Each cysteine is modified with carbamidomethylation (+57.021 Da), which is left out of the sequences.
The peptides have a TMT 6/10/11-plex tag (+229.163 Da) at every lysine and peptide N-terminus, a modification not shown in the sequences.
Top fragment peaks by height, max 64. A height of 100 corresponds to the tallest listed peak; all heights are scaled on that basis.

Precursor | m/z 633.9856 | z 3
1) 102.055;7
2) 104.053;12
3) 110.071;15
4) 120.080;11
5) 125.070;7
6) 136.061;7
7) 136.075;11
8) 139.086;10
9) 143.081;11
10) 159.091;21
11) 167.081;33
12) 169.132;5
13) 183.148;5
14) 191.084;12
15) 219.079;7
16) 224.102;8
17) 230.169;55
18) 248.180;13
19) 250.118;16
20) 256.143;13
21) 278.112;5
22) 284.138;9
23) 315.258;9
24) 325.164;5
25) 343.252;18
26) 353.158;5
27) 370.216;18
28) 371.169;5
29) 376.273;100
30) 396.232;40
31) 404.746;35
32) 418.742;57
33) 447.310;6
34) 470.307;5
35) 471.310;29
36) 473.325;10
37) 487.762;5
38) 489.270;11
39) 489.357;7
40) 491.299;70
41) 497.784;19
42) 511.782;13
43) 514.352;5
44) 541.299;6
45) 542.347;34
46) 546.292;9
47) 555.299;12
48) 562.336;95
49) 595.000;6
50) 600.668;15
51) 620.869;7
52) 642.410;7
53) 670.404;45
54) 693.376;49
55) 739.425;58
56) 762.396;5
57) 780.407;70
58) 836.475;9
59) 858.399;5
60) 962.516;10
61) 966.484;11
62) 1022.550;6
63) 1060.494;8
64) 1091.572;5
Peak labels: 104.05 M immonium | 159.09 W immonium | 191.08 internal-SM-28 | 219.08 internal-SM | 230.17 cleaved tag | 256.14 internal-PW-28 | 284.14 internal-PW | 315.26 a1 | 343.25 b1 | 353.16 internal-PWS-18 | 371.17 internal-PWS | 376.27 y1 | 471.31 b2 | 491.30 y2 | 514.35 a3 | 542.35 b3 | 562.34 y3 | 642.41 a4 | 670.40 b4 | 693.38 y4 | 739.43 b5-98 | 762.40 y5-18 | 780.41 y5 | 836.48 b6-98 | 966.48 y6 | 1022.55 b7-98
Ranking: {"IQAQS(ph)PWSMADK": "99%"}
Modifications: phosphorylation on S5
Monoisotopic mass: 1898.9367 Da
Protein's organism: Danio rerio
Precursor neutral mass: 1898.935 Da

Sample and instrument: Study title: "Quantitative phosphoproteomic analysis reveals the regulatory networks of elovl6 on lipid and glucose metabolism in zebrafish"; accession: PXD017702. Species: Danio rerio. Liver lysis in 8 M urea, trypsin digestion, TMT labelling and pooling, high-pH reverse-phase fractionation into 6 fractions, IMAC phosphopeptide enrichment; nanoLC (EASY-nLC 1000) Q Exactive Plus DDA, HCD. Sample details: material: liver; extract: IMAC phosphopeptide enrichment; tmt mix: wild type and elovl6 knockout livers. Proteolysis was carried out with trypsin. Mass spectrometer Q Exactive Plus, fragmentation HCD.